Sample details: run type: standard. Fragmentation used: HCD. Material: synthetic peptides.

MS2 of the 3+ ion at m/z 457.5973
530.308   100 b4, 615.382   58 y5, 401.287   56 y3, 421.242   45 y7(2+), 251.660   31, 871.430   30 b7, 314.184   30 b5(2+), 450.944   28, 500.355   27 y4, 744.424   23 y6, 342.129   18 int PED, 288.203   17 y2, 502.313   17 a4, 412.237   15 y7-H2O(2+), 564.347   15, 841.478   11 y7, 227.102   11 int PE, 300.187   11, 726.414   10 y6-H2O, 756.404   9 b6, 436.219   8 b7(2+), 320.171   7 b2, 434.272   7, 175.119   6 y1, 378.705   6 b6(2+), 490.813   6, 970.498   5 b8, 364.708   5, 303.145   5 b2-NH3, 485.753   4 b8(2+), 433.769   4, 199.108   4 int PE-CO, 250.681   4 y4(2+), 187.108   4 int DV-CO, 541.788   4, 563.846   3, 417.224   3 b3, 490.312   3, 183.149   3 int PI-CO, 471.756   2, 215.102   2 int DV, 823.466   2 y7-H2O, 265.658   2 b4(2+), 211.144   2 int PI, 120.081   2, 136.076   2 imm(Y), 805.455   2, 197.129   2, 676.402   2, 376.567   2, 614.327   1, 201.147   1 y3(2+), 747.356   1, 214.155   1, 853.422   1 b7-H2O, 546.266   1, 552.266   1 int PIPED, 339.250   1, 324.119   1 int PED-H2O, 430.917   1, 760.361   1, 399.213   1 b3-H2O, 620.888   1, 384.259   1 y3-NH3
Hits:
#1 YRPIPEDVLLR | confident
Modifications: none | Chemical formula: C63H103N17O17 | Explained intensity: 80% | Bond coverage: 9 of 10 | Observed mass: 1369.770 Da